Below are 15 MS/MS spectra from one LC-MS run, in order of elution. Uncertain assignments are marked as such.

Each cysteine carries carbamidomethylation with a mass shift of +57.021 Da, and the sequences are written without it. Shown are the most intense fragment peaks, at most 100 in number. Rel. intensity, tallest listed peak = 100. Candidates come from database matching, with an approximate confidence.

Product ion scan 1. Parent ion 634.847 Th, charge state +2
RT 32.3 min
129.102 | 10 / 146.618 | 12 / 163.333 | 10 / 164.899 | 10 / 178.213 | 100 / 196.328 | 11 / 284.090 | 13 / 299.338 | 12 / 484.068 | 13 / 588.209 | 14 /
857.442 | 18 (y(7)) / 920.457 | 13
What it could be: {"KPWPQK[GG]GTGR": "45%", "K[GG]PWPQKGTGR": "15%"}

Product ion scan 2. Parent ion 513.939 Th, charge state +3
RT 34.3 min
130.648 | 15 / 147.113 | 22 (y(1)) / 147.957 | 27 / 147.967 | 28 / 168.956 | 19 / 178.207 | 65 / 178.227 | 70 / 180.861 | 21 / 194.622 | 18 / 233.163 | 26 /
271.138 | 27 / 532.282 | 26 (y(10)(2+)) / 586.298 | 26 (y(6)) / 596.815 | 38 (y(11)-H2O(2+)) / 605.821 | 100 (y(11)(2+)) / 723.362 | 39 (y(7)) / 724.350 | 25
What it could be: {"SK[GG]FLQVHASSGHK": "90%"}
Modified residues: a diglycine remnant of ubiquitin on K2 | Calculated mass: 1538.7954 Da | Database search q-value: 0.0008

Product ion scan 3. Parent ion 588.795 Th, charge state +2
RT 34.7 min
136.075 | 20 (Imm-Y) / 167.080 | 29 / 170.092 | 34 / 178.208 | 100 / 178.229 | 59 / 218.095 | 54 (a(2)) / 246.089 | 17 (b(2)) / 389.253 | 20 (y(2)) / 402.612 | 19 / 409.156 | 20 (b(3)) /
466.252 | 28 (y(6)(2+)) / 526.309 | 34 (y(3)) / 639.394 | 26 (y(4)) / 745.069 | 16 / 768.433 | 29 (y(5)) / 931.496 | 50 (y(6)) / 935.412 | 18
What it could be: {"NMYELHK[GG]K": "80%", "NMYELHKK[GG]": "15%"}

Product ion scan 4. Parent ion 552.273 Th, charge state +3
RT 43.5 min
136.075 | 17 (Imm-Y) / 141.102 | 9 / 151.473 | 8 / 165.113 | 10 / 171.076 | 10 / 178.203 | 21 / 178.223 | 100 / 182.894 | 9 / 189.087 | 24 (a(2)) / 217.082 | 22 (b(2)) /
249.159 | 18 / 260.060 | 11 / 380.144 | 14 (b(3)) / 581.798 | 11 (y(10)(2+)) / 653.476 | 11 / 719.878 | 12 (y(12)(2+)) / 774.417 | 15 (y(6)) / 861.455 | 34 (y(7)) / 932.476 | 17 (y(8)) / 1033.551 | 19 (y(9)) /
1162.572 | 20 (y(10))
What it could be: {"SEYIETASGNK[GG]VSR": "99%"}
Modified residues: a diglycine remnant of ubiquitin on K11 | Calculated mass: 1653.7958 Da | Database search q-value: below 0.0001

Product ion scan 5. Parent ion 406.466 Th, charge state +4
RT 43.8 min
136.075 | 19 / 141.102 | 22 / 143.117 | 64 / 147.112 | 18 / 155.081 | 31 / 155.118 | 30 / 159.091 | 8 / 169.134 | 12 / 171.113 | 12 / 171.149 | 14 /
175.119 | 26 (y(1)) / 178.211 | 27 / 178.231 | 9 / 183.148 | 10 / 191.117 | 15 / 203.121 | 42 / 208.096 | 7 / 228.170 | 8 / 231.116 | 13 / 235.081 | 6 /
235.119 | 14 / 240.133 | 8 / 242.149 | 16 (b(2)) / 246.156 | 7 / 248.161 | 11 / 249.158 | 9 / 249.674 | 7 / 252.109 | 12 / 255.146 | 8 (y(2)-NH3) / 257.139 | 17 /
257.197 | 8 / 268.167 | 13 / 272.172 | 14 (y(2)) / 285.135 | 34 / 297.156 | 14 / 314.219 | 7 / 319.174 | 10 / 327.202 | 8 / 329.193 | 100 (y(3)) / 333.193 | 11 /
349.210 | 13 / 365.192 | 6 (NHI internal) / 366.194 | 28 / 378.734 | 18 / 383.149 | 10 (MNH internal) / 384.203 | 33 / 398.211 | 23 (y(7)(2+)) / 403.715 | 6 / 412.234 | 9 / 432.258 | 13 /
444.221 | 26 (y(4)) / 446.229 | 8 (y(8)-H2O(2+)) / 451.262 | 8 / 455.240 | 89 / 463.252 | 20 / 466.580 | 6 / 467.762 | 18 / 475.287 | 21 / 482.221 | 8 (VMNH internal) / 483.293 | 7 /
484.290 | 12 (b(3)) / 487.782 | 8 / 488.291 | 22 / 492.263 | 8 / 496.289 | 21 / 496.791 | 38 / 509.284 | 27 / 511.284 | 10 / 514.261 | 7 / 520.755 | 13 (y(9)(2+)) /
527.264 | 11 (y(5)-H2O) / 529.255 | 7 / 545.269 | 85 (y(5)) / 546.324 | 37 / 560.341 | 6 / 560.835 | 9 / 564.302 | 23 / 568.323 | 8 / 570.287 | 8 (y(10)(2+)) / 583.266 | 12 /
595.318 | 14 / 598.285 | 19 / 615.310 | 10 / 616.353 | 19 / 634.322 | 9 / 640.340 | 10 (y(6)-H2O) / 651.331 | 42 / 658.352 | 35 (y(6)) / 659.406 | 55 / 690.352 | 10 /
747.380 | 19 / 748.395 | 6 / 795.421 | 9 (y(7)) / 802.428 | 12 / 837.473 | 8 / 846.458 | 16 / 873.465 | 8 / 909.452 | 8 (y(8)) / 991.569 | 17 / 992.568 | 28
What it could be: {"LQK[GG]VMNHITDGPR": "99%"}
Modified residues: a diglycine remnant of ubiquitin on K3 | Calculated mass: 1621.8359 Da | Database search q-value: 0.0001

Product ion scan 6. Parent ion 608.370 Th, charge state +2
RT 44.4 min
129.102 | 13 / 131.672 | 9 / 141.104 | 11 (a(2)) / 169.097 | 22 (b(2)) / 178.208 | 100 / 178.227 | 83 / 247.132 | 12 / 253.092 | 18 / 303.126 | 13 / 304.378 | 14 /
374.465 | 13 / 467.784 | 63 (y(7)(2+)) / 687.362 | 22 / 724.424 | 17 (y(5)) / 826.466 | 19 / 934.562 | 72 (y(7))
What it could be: {"APLPLGHIK[GG]R": "90%"}
Modified residues: a diglycine remnant of ubiquitin on K9 | Calculated mass: 1214.7248 Da | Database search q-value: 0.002

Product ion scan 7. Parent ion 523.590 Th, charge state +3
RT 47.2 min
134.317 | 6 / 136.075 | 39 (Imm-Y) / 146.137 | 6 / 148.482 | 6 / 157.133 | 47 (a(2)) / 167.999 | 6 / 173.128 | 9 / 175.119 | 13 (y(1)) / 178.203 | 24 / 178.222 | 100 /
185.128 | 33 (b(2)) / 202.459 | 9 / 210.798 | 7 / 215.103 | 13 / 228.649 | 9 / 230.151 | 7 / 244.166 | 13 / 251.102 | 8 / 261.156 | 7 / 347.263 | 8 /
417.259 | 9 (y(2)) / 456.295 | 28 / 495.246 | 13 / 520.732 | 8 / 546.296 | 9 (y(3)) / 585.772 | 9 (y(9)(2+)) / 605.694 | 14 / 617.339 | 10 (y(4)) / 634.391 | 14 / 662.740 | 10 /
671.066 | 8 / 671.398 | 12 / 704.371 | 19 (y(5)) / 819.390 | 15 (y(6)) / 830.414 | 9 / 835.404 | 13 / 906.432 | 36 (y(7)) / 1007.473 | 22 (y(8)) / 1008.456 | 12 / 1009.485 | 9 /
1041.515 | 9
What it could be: {"ALVDYTSDSAEK[GG]R": "99%"}
Modified residues: a diglycine remnant of ubiquitin on K12 | Calculated mass: 1567.7478 Da | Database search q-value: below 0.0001

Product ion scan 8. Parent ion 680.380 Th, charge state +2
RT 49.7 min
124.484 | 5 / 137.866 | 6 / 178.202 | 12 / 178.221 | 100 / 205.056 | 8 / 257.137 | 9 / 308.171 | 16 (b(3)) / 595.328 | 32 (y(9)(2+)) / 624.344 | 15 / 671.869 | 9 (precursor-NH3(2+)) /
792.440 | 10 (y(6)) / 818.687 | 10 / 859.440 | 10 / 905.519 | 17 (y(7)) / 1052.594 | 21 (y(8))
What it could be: {"LGHFLK[GG]QAGFK": "85%", "LGHFLKQAGFK[GG]": "5%"}
Modified residues: a diglycine remnant of ubiquitin on K6 | Calculated mass: 1358.7459 Da | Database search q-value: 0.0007

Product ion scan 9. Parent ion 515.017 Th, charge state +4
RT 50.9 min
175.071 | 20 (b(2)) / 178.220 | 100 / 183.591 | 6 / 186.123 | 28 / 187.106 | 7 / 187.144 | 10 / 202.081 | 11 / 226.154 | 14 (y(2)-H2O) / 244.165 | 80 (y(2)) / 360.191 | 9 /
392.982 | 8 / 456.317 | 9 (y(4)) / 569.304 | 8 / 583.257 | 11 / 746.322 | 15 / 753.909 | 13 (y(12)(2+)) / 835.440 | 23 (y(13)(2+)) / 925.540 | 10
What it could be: {"SSNVYGPHQYPEK[GG]VIPK": "90%"}
Modified residues: a diglycine remnant of ubiquitin on K13 | Calculated mass: 2056.0378 Da | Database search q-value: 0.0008

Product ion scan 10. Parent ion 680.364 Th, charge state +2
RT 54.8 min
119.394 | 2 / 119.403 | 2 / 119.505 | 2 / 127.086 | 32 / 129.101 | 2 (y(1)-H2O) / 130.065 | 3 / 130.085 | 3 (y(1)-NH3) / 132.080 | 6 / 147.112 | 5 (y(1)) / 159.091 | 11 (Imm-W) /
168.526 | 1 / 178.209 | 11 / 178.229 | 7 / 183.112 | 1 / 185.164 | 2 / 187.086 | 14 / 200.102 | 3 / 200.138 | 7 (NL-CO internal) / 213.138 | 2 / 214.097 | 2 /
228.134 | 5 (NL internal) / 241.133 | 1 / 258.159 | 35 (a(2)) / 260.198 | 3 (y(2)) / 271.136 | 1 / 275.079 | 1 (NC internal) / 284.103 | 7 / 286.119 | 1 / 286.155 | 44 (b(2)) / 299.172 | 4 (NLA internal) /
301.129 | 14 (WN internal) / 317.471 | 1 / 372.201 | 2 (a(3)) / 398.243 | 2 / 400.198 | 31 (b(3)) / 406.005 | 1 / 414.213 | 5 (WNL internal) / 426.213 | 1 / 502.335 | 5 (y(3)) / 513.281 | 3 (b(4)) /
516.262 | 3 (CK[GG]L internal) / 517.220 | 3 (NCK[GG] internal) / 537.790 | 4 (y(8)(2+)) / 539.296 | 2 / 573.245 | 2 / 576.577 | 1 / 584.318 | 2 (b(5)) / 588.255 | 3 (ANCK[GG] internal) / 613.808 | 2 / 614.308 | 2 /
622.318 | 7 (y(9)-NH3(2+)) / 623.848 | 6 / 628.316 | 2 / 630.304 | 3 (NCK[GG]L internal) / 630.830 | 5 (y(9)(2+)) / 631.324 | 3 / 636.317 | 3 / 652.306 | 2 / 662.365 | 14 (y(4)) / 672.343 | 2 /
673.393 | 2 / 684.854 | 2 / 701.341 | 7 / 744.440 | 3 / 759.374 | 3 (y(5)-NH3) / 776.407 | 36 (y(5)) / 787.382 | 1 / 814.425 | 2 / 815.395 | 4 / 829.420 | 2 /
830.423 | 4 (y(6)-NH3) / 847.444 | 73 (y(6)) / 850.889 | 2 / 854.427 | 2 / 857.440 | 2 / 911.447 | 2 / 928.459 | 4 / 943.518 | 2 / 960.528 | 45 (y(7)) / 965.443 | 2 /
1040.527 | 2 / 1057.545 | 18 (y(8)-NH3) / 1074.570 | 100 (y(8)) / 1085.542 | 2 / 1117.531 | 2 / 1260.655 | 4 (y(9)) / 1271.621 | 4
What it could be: {"VWNLANCK[GG]LK": "99%"}
Modified residues: a diglycine remnant of ubiquitin on K8 | Calculated mass: 1358.7129 Da | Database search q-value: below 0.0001

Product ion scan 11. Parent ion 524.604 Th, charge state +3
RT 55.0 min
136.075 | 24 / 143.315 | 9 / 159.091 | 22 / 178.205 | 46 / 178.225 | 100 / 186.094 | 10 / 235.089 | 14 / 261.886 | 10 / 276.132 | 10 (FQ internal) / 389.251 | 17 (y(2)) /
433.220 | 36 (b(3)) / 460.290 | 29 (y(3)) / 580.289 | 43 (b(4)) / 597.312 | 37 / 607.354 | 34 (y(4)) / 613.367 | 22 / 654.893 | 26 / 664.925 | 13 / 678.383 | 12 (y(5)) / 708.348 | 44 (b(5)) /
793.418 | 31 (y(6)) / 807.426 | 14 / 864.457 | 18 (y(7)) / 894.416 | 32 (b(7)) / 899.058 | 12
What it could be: {"RFEFQADAFAK[GG]K": "90%", "RFEFQADAFAKK[GG]": "10%"}
Modified residues: a diglycine remnant of ubiquitin on K11 | Calculated mass: 1570.7892 Da | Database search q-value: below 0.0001

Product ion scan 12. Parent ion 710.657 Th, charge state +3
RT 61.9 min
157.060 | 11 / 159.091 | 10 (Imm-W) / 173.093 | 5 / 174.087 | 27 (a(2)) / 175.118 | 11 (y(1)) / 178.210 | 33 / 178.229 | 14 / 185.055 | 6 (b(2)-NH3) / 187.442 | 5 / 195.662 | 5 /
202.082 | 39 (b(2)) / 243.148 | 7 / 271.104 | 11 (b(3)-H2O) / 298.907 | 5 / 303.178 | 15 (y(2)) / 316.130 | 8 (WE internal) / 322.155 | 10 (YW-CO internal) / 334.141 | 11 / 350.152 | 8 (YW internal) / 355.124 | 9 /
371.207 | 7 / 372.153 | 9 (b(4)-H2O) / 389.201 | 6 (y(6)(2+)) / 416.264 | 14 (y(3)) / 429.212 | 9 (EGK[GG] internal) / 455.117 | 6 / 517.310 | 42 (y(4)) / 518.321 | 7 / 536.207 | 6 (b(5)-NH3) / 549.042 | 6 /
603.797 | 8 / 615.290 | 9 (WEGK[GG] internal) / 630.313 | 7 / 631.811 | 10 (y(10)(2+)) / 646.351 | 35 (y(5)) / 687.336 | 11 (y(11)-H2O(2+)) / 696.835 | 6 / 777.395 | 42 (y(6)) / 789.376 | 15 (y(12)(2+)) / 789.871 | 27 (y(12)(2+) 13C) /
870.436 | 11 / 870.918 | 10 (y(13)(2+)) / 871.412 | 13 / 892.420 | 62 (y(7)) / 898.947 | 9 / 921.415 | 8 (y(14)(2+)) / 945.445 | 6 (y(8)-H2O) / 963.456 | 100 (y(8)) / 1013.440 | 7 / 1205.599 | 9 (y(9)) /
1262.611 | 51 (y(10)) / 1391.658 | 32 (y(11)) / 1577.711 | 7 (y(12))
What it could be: {"NSSTYWEGK[GG]ADMETLQR": "99%"}
Modified residues: a diglycine remnant of ubiquitin on K9 | Calculated mass: 2128.9484 Da | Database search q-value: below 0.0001

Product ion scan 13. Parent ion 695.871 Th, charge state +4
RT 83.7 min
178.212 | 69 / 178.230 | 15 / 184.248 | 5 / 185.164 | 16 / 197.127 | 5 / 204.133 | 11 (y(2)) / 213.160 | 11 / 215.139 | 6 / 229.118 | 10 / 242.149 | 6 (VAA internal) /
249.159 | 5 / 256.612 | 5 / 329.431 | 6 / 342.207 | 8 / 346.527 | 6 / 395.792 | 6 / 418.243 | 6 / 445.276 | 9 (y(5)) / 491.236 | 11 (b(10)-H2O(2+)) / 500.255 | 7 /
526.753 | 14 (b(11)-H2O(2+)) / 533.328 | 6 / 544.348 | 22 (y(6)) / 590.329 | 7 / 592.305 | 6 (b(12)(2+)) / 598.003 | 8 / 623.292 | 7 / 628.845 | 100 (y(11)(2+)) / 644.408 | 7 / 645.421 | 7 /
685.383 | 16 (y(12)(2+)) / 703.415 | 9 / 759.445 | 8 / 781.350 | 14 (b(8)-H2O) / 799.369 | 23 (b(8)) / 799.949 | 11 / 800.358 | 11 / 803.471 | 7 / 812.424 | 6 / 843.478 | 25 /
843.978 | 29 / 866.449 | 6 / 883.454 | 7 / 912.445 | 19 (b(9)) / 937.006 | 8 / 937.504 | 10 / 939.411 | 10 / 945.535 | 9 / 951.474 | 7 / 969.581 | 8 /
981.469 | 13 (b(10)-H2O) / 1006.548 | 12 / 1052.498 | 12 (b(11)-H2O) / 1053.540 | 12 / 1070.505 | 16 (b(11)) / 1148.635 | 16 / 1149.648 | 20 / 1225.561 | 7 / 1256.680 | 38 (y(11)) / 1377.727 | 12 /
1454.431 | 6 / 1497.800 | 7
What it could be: {"TSHLSDTGISALVEIPK[GG]NCVVAAVGK": "90%"}
Modified residues: a diglycine remnant of ubiquitin on K17 | Calculated mass: 2779.4538 Da | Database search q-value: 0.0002

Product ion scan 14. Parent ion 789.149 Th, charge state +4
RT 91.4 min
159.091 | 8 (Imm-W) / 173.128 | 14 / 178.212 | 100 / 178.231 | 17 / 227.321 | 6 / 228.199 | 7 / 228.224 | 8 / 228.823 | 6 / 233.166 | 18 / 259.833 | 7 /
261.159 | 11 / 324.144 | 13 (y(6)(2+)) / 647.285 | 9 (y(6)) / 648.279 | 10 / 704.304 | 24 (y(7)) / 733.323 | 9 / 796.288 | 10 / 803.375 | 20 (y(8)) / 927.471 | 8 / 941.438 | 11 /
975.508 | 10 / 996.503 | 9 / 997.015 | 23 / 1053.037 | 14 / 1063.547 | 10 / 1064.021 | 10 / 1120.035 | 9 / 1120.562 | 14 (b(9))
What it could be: {"GLDYFKPWLSSDTK[GG]QPFILVGPEGCGK": "35%", "GLDYFK[GG]PWLSSDTKQPFILVGPEGCGK": "25%"}

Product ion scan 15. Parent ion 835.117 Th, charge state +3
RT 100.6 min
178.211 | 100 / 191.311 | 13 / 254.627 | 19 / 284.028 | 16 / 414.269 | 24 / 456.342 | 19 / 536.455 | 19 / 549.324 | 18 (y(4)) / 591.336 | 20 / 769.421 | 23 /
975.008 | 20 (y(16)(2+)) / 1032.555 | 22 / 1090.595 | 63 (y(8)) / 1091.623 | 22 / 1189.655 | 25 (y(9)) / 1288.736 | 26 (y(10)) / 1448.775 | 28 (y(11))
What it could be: {"TGLGLLQDSGLCVVADK[GG]LNFIR": "90%"}
Modified residues: a diglycine remnant of ubiquitin on K17 | Calculated mass: 2502.3264 Da | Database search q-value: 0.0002

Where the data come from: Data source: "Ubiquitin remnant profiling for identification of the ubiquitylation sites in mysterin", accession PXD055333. The biological source of the sample is Homo sapiens. Experimental condition: strain: HEK293T; material: cells; genotype: mysterin RZ finger mutant (H4509A) overexpression; extract: K-ε-GG ubiquitin remnant peptide enrichment. Proteolytic enzyme: trypsin. The instrument was Orbitrap Fusion Lumos, and the fragmentation method was HCD.